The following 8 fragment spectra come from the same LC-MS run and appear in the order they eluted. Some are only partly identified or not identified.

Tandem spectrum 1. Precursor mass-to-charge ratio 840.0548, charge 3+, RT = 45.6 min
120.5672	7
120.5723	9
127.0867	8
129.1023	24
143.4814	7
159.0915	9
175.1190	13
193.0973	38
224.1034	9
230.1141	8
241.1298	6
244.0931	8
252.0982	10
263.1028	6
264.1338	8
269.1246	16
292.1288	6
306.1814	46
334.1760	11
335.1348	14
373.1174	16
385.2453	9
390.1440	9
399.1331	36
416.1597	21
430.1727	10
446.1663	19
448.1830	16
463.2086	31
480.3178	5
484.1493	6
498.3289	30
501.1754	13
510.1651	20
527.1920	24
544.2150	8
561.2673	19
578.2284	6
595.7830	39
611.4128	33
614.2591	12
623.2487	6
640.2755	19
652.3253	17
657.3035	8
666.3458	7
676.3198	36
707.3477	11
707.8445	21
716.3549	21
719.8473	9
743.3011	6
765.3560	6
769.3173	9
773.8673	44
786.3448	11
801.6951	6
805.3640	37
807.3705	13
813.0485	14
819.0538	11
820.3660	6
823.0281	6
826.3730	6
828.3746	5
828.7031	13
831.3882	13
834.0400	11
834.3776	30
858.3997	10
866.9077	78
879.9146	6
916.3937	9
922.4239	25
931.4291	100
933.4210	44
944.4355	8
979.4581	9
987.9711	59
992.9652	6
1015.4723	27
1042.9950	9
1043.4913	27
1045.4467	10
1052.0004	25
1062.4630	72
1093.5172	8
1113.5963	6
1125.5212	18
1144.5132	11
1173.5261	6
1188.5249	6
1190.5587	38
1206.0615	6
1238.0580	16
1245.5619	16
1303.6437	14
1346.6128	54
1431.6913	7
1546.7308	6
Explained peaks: 175.1190 -> y1 +R; 463.2086 -> y3 +C[+57.0215]Q; 676.3198 -> y5 +NV; 805.3640 -> y6 +E; 933.4210 -> y7 +Q; 1062.4630 -> y8 +E; 1190.5587 -> y9 +K; 595.7830 -> y9(2+); 1303.6437 -> y10 +L; 652.3253 -> y10(2+); 1431.6913 -> y11 +Q; 716.3549 -> y11(2+); 1546.7308 -> y12 +D; 773.8673 -> y12(2+); 866.9077 -> y13(2+) +W; 931.4291 -> y14(2+) +E; 987.9711 -> y15(2+) +L; 1052.0004 -> y16(2+) +Q; 1125.5212 -> y17(2+) +M[+15.9949]; 269.1246 -> b2 +[+26.0157]-QN; 416.1597 -> b3 +M[+15.9949]; 544.2150 -> b4 +Q; 657.3035 -> b5 +L; 786.3448 -> b6 +E; 916.3937 -> y7-NH3; 1045.4467 -> y8-NH3; 1173.5261 -> y9-NH3; 707.3477 -> y11-H2O(2+); 707.8445 -> y11-NH3(2+); 765.3560 -> y12-NH3(2+); 858.3997 -> y13-NH3(2+); 922.4239 -> y14-H2O(2+); 979.4581 -> y15-NH3(2+); 1042.9950 -> y16-H2O(2+); 1043.4913 -> y16-NH3(2+); 1093.5172 -> y17-CH4SO(2+); 252.0982 -> b2-NH3; 399.1331 -> b3-NH3; 527.1920 -> b4-NH3; 640.2755 -> b5-NH3; 769.3173 -> b6-NH3; 719.8473 -> b11-H2O(2+); 127.0867 -> a1; 241.1298 -> a2; 834.3776 -> precursor-NH3(3+); 244.0931 -> internal-DQ; 390.1440 -> internal-NM[+15.9949]Q; 430.1727 -> internal-WDQ; 159.0915 -> immonium W
Top hit: [+26.0157]-QNM[+15.9949]QLEWDQLKEQENVC[+57.0215]QR (45%); none of these (55%)
Neutral mass: 2517.143 Da

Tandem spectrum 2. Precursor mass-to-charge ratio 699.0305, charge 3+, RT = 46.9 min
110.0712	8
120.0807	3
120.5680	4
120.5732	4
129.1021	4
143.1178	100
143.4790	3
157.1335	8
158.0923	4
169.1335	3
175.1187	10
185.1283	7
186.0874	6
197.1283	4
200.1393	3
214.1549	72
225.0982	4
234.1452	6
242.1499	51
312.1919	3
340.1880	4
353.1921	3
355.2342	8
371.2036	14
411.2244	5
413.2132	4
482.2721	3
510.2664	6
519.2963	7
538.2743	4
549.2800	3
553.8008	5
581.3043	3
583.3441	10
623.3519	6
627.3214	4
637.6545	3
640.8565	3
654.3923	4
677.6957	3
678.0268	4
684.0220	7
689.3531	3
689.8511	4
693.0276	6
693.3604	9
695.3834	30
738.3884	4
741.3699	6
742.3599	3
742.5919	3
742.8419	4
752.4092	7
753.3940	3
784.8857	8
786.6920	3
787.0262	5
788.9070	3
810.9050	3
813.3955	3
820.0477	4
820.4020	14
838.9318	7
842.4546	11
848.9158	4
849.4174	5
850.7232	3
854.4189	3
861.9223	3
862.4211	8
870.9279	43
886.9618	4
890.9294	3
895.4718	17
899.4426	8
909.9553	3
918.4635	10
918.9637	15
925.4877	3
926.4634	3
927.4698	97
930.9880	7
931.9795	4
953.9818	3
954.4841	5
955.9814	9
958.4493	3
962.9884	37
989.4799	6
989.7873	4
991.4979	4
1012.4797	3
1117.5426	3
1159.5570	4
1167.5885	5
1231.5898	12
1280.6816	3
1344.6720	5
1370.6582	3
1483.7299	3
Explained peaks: 234.1452 -> y2 +SK; 371.2036 -> y3 +H; 695.3834 -> y6 +PNI; 842.4546 -> y7 +F; 989.4799 -> y8 +M[+15.9949]; 1117.5426 -> y9 +Q; 1231.5898 -> y10 +N; 1344.6720 -> y11 +I; 741.3699 -> y12(2+) +H; 784.8857 -> y13(2+) +S; 820.4020 -> y14(2+) +A; 870.9279 -> y15(2+) +T; 927.4698 -> y16(2+) +L; 962.9884 -> y17(2+) +A; 242.1499 -> b2 +[+57.0215]-LA; 355.2342 -> b3 +L; 553.8008 -> b10(2+); 627.3214 -> b11(2+) +M[+15.9949]; 129.1021 -> y1-H2O; 353.1921 -> y3-H2O; 581.3043 -> y5-NH3; 413.2132 -> y7-NH3(2+); 925.4877 -> y8-CH4SO; 1167.5885 -> y10-CH4SO; 1280.6816 -> y11-CH4SO; 838.9318 -> y15-CH4SO(2+); 861.9223 -> y15-H2O(2+); 862.4211 -> y15-NH3(2+); 895.4718 -> y16-CH4SO(2+); 918.4635 -> y16-H2O(2+); 918.9637 -> y16-NH3(2+); 930.9880 -> y17-CH4SO(2+); 953.9818 -> y17-H2O(2+); 954.4841 -> y17-NH3(2+); 143.1178 -> a1; 214.1549 -> a2; 677.6957 -> precursor-CH4SO(3+); 693.0276 -> precursor-H2O(3+); 693.3604 -> precursor-NH3(3+); 157.1335 -> internal-AL-CO; 185.1283 -> internal-AL; 225.0982 -> internal-SH; 549.2800 -> internal-PNIHS; 110.0712 -> immonium H; 120.0807 -> immonium F; 678.0268 -> precursor-CH4SO(3+) 13C
Top hit: [+57.0215]-LALTASHINQM[+15.9949]FPNIHSK (65%); none of these (35%)
Neutral mass: 2094.070 Da

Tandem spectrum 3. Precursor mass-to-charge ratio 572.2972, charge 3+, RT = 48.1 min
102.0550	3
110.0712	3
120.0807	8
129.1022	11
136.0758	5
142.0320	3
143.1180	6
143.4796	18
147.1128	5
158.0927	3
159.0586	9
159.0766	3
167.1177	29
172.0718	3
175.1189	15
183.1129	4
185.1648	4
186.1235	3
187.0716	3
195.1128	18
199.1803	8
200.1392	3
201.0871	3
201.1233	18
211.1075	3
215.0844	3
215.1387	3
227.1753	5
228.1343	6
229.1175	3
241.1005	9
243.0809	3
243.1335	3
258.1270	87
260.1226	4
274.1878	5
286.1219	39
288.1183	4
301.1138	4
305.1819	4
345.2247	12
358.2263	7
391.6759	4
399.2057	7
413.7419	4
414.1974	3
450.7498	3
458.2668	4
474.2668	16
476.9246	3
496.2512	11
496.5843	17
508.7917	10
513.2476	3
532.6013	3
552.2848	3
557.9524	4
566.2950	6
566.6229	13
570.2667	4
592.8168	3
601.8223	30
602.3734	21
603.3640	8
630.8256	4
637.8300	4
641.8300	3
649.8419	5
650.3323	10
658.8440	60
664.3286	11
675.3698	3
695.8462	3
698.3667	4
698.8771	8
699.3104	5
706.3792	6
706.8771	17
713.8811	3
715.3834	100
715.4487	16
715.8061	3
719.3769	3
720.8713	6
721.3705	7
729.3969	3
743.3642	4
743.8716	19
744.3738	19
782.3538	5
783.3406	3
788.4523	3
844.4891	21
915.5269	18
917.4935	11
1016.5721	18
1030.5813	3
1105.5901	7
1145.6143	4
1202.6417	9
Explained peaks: 175.1189 -> y1 +R; 345.2247 -> y3 +GI; 474.2668 -> y4 +E; 715.4487 -> y6 +IK; 358.2263 -> y6(2+); 844.4891 -> y7 +E; 915.5269 -> y8 +A; 458.2668 -> y8(2+); 1016.5721 -> y9 +T; 508.7917 -> y9(2+); 1145.6143 -> y10 +E; 1202.6417 -> y11 +G; 601.8223 -> y11(2+); 658.8440 -> y12(2+) +N; 715.3834 -> y13(2+) +L; 286.1219 -> b2 +[+26.0157]-C[+57.0215]V; 399.2057 -> b3 +L; 513.2476 -> b4 +N; 570.2667 -> b5 +G; 699.3104 -> b6 +E; 158.0927 -> y1-NH3; 413.7419 -> y7-H2O(2+); 592.8168 -> y11-H2O(2+); 649.8419 -> y12-H2O(2+); 650.3323 -> y12-NH3(2+); 706.3792 -> y13-H2O(2+); 706.8771 -> y13-NH3(2+); 782.3538 -> b7-H2O; 783.3406 -> b7-NH3; 159.0586 -> a1; 258.1270 -> a2; 566.2950 -> precursor-H2O(3+); 566.6229 -> precursor-NH3(3+); 159.0766 -> internal-GE-CO; 172.0718 -> internal-NG; 187.0716 -> internal-GE; 200.1392 -> internal-LN-CO; 201.0871 -> internal-AE; 215.1387 -> internal-EI-CO; 228.1343 -> internal-LN; 243.1335 -> internal-EI; 288.1183 -> internal-GET; 301.1138 -> internal-NGE; 414.1974 -> internal-LNGE; 102.0550 -> immonium E
Top hit: [+26.0157]-C[+57.0215]VLNGETAEIKEGIR (90%)
Matched intensity: 61%; Bonds covered: 11 of 14; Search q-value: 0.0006; Neutral mass: 1713.870 Da

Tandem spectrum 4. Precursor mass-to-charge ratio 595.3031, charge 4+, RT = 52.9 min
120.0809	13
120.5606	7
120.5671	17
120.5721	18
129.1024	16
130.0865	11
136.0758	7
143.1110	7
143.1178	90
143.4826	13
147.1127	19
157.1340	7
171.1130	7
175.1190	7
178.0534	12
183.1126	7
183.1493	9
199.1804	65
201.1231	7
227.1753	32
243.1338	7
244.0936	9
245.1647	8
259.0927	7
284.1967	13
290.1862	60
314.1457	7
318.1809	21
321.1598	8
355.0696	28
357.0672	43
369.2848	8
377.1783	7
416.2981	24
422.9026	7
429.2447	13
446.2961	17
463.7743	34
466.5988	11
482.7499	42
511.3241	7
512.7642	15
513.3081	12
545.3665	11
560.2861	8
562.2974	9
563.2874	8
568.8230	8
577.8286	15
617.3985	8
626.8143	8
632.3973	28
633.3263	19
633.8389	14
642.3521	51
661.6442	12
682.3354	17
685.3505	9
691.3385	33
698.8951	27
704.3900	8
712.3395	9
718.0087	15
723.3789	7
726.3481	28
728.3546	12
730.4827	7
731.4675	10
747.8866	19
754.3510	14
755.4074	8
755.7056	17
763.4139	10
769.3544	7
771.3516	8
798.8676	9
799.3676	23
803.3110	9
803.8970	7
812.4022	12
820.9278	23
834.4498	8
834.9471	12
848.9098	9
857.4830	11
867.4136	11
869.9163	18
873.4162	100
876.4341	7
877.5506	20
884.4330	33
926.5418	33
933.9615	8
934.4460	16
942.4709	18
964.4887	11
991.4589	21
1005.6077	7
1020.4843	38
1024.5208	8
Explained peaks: 147.1127 -> y1 +K; 416.2981 -> y3 +LR; 712.3395 -> y5 +T[+79.9663]D; 1024.5208 -> y8 +PSK; 512.7642 -> y8(2+); 562.2974 -> y9(2+) +V; 626.8143 -> y10(2+) +E; 691.3385 -> y11(2+) +E; 747.8866 -> y12(2+) +I; 812.4022 -> y13(2+) +E; 869.9163 -> y14(2+) +D; 934.4460 -> y15(2+) +E; 991.4589 -> y16(2+) +N; 718.0087 -> y18(3+) +GL; 755.7056 -> y19(3+) +L; 227.1753 -> b2 +IL; 284.1967 -> b3 +G; 511.3241 -> b5 +LN; 884.4330 -> b8 +EDE; 129.1024 -> y1-H2O; 130.0865 -> y1-NH3; 926.5418 -> y8-H3PO4; 463.7743 -> y8-H3PO4(2+); 577.8286 -> y10-H3PO4(2+); 642.3521 -> y11-H3PO4(2+); 682.3354 -> y11-H2O(2+); 698.8951 -> y12-H3PO4(2+); 763.4139 -> y13-H3PO4(2+); 803.8970 -> y13-NH3(2+); 820.9278 -> y14-H3PO4(2+); 942.4709 -> y16-H3PO4(2+); 867.4136 -> b8-NH3; 199.1804 -> a2
Top hit: ILGLNEDEIEEVPSKT[+79.9663]DLRK (75%); ILGLNEDEIEEVPS[+79.9663]KTDLRK (25%)
The fragments leave the site open.
Neutral mass: 2377.183 Da

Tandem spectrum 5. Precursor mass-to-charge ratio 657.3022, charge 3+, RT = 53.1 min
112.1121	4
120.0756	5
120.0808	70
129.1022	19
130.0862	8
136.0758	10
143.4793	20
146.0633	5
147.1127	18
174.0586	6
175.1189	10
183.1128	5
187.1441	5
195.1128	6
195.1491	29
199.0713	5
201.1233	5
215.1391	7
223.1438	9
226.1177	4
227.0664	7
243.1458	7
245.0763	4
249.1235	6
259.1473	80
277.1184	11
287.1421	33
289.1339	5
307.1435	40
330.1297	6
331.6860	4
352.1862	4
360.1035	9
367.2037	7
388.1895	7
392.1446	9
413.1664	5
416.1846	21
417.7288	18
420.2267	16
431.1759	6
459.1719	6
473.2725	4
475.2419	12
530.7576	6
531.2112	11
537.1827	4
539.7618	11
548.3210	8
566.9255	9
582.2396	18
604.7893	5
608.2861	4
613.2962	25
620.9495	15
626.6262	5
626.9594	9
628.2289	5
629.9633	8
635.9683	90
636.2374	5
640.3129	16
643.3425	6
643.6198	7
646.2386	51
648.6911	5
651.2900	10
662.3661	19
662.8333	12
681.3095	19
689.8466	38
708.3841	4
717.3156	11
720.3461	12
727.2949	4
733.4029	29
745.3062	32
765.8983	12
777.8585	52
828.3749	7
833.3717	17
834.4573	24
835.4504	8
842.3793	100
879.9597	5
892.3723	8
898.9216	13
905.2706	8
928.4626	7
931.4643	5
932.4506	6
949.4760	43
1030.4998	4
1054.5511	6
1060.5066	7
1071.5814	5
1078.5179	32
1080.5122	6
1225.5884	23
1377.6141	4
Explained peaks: 147.1127 -> y1 +K; 307.1435 -> y2 +C[+57.0215]; 420.2267 -> y3 +I; 548.3210 -> y4 +K; 662.3661 -> y5 +N; 331.6860 -> y5(2+); 733.4029 -> y6 +A; 367.2037 -> y6(2+); 834.4573 -> y7 +T; 417.7288 -> y7(2+); 949.4760 -> y8 +D; 475.2419 -> y8(2+); 1078.5179 -> y9 +E; 539.7618 -> y9(2+); 1225.5884 -> y10 +F; 613.2962 -> y10(2+); 662.8333 -> y11(2+) +V; 720.3461 -> y12(2+) +D; 777.8585 -> y13(2+) +D; 842.3793 -> y14(2+) +E; 898.9216 -> y15(2+) +L; 174.0586 -> b1 +[+26.0157]-M[+15.9949]; 287.1421 -> b2 +L; 416.1846 -> b3 +E; 531.2112 -> b4 +D; 646.2386 -> b5 +D; 745.3062 -> b6 +V; 892.3723 -> b7 +F; 129.1022 -> y1-H2O; 130.0862 -> y1-NH3; 289.1339 -> y2-H2O; 931.4643 -> y8-H2O; 932.4506 -> y8-NH3; 1060.5066 -> y9-H2O; 530.7576 -> y9-H2O(2+); 604.7893 -> y10-NH3(2+); 833.3717 -> y14-H2O(2+); 223.1438 -> b2-CH4SO; 352.1862 -> b3-CH4SO; 582.2396 -> b5-CH4SO; 628.2289 -> b5-H2O; 681.3095 -> b6-CH4SO; 727.2949 -> b6-H2O; 828.3749 -> b7-CH4SO; 146.0633 -> a1; 259.1473 -> a2; 388.1895 -> a3; 717.3156 -> a6; 635.9683 -> precursor-CH4SO(3+); 227.0664 -> internal-ED-H2O; 243.1458 -> internal-NK; 245.0763 -> internal-ED; 249.1235 -> internal-FE-CO; 277.1184 -> internal-FE; 330.1297 -> internal-DDV; 360.1035 -> internal-EDD; 392.1446 -> internal-FED; 459.1719 -> internal-EDDV; 120.0808 -> immonium F
Top hit: [+26.0157]-M[+15.9949]LEDDVFEDTANKIC[+57.0215]K (90%)
Matched intensity: 77%; Bonds covered: 15 of 15; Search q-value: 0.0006; Neutral mass: 1968.885 Da

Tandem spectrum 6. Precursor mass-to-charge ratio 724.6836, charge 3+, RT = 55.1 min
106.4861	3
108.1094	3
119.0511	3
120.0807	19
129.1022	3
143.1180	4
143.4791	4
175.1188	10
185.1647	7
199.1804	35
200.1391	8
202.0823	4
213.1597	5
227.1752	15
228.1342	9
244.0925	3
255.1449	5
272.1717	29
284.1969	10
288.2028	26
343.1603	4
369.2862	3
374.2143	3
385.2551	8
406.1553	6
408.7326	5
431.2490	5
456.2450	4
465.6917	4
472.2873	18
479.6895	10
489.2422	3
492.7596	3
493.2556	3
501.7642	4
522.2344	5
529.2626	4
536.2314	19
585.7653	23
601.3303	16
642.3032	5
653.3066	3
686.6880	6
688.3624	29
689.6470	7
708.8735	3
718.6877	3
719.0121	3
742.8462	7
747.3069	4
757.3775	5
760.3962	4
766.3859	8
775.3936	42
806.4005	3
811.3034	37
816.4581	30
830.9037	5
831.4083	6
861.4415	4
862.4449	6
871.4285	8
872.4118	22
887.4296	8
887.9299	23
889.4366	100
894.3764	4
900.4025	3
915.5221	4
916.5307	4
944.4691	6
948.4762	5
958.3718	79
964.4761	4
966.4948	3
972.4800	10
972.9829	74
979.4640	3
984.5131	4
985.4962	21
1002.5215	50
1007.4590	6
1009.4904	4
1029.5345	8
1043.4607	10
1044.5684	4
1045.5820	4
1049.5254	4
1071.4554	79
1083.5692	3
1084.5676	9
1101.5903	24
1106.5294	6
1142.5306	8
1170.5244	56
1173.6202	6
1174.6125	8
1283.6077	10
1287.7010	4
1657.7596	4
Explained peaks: 175.1188 -> y1 +R; 272.1717 -> y2 +P; 385.2551 -> y3 +L; 472.2873 -> y4 +S; 601.3303 -> y5 +E; 688.3624 -> y6 +S; 775.3936 -> y7 +S; 889.4366 -> y8 +N; 1002.5215 -> y9 +L; 501.7642 -> y9(2+); 1101.5903 -> y10 +V; 811.3034 -> b6; 406.1553 -> b6(2+); 958.3718 -> b7 +F; 479.6895 -> b7(2+); 1071.4554 -> b8 +I; 536.2314 -> b8(2+); 1170.5244 -> b9 +V; 585.7653 -> b9(2+); 1283.6077 -> b10 +L; 642.3032 -> b10(2+); 742.8462 -> b12(2+) +NS; 255.1449 -> y2-NH3; 228.1342 -> y4-NH3(2+); 757.3775 -> y7-H2O; 871.4285 -> y8-H2O; 872.4118 -> y8-NH3; 984.5131 -> y9-H2O; 985.4962 -> y9-NH3; 492.7596 -> y9-H2O(2+); 493.2556 -> y9-NH3(2+); 1083.5692 -> y10-H2O; 1084.5676 -> y10-NH3; 747.3069 -> b6-CH4SO; 894.3764 -> b7-CH4SO; 1007.4590 -> b8-CH4SO; 1106.5294 -> b9-CH4SO; 1043.4607 -> a8; 1142.5306 -> a9; 718.6877 -> precursor-H2O(3+); 719.0121 -> precursor-NH3(3+); 185.1647 -> internal-IV-CO; 202.0823 -> internal-NS; 213.1597 -> internal-IV; 120.0807 -> immonium F
Top hit: RSW[+31.9898]M[+15.9949]SDFIVLNSSESLPR (80%); none of these (20%)
Neutral mass: 2171.029 Da

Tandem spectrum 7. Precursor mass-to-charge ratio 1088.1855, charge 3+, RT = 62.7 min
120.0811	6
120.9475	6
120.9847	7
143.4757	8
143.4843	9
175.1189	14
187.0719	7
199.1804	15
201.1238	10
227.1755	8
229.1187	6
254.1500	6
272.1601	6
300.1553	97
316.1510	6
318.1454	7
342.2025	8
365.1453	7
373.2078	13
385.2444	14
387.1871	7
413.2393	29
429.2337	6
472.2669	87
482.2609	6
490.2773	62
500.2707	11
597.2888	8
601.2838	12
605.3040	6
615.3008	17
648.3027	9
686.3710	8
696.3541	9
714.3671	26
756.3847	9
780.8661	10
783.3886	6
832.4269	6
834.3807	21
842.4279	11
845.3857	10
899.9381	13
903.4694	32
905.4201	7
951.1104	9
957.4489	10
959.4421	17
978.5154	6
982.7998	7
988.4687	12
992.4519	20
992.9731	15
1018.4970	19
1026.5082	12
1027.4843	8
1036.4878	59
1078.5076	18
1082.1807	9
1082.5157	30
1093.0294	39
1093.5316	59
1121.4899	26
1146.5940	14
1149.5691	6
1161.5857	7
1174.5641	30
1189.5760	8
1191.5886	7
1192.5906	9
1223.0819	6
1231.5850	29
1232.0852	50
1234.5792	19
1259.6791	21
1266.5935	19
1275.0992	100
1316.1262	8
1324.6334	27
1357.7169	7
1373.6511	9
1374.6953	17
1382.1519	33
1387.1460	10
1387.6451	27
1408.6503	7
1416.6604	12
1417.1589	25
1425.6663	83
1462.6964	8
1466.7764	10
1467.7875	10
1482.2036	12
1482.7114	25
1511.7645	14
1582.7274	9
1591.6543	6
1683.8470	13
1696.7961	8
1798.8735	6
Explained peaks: 175.1189 -> y1 +R; 490.2773 -> y3 +W[+15.9949]L; 605.3040 -> y4 +D; 832.4269 -> y6 +NI; 903.4694 -> y7 +A; 1018.4970 -> y8 +D; 1146.5940 -> y9 +K; 1259.6791 -> y10 +L; 1374.6953 -> y11 +D; 1511.7645 -> y12 +H; 756.3847 -> y12(2+); 1683.8470 -> y14 +TA; 842.4279 -> y14(2+); 1798.8735 -> y15 +D; 899.9381 -> y15(2+); 957.4489 -> y16(2+) +D; 992.9731 -> y17(2+) +A; 1036.4878 -> y18(2+) +S; 1093.0294 -> y19(2+) +I; 1174.5641 -> y20(2+) +Y; 1231.5850 -> y21(2+) +N; 1275.0992 -> y22(2+) +S; 1324.6334 -> y23(2+) +V; 1382.1519 -> y24(2+) +D; 1425.6663 -> y25(2+) +S; 1482.2036 -> y26(2+) +L; 988.4687 -> y26(3+); 187.0719 -> b2 +AD; 300.1553 -> b3 +L; 413.2393 -> b4 +L; 500.2707 -> b5 +S; 615.3008 -> b6 +D; 714.3671 -> b7 +V; 1078.5076 -> b10 +SNY; 1191.5886 -> b11 +I; 1387.1460 -> b26(2+); 472.2669 -> y3-H2O; 1027.4843 -> y18-H2O(2+); 1223.0819 -> y21-NH3(2+); 1266.5935 -> y22-NH3(2+); 1316.1262 -> y23-NH3(2+); 1416.6604 -> y25-H2O(2+); 1417.1589 -> y25-NH3(2+); 482.2609 -> b5-H2O; 597.2888 -> b6-H2O; 696.3541 -> b7-H2O; 783.3886 -> b8-H2O; 272.1601 -> a3; 385.2444 -> a4; 686.3710 -> a7; 1082.1807 -> precursor-H2O(3+); 1082.5157 -> precursor-NH3(3+); 199.1804 -> internal-LL-CO; 201.1238 -> internal-LS; 227.1755 -> internal-LL; 229.1187 -> internal-DL; 316.1510 -> internal-LSD; 342.2025 -> internal-DLL; 365.1453 -> internal-SNY; 387.1871 -> internal-ISAD; 429.2337 -> internal-DLLS; 1093.5316 -> y19(2+) 13C; 1192.5906 -> b11 13C; 1232.0852 -> y21(2+) 13C; 1387.6451 -> b26(2+) 13C; 1482.7114 -> y26(2+) 13C
Top hit: ADLLSDVSNYISADDTAHDLKDANIDW[+15.9949]LR (75%); none of these (25%)
Neutral mass: 3261.535 Da

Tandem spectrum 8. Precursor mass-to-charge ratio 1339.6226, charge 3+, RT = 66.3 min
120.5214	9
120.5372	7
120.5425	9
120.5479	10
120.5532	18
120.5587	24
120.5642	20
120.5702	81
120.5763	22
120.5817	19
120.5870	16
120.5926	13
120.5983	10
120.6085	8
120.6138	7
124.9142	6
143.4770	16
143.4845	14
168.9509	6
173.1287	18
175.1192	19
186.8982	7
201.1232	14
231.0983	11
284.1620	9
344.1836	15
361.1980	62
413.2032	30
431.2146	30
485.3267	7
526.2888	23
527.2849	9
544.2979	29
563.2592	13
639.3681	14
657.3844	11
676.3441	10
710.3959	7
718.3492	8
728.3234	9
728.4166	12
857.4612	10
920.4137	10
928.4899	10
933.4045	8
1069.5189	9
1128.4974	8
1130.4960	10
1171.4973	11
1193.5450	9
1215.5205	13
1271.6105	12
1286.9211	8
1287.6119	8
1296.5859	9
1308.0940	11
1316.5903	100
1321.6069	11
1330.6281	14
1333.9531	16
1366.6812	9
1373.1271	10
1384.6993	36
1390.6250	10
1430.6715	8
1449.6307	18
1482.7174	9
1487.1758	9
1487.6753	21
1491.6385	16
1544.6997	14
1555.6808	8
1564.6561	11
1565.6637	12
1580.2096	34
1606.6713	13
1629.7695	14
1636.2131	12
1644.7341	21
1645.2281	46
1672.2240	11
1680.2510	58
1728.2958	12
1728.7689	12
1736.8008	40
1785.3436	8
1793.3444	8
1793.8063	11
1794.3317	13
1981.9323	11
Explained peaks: 175.1192 -> y1 +R; 361.1980 -> y2 +W; 563.2592 -> y4 +SD; 676.3441 -> y5 +I; 1128.4974 -> y9; 1215.5205 -> y10 +S; 1449.6307 -> y12 +SF; 1564.6561 -> y13 +D; 1487.6753 -> y25(2+); 1645.2281 -> y28(2+) +EAD; 1793.8063 -> y31(2+) +IIA; 201.1232 -> b2 +SI; 431.2146 -> b4 +TE; 544.2979 -> b5 +I; 657.3844 -> b6 +I; 728.4166 -> b7 +A; 857.4612 -> b8 +E; 928.4899 -> b9 +A; 1271.6105 -> b12 +DNN; 1384.6993 -> b13 +I; 1308.0940 -> y22-H2O(2+); 1636.2131 -> y28-H2O(2+); 1672.2240 -> y29-NH3(2+); 1728.2958 -> y30-H2O(2+); 1728.7689 -> y30-NH3(2+); 284.1620 -> b3-H2O; 413.2032 -> b4-H2O; 526.2888 -> b5-H2O; 639.3681 -> b6-H2O; 1366.6812 -> b13-H2O; 173.1287 -> a2; 1333.9531 -> precursor-NH3(3+); 231.0983 -> internal-TE; 344.1836 -> internal-ITE; 1565.6637 -> y13 13C
Top hit: SITEIIAEADNNIPSEQIDK[+43.0058]DIDSFSSYSDISDWR (25%); none of these (75%)
Neutral mass: 4015.846 Da

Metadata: The sample originates from Caenorhabditis elegans. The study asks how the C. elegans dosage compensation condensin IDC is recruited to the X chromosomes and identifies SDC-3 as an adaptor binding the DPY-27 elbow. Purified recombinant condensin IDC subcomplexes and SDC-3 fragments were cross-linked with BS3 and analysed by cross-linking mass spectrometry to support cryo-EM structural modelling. Sample details: treatment: BS3 cross-linking; dose: 0.5 mM BS3; extract: in-gel trypsin digest of cross-linked bands. The protein sample was treated with trypsin for digestion. The instrument in this experiment was Orbitrap Ascend.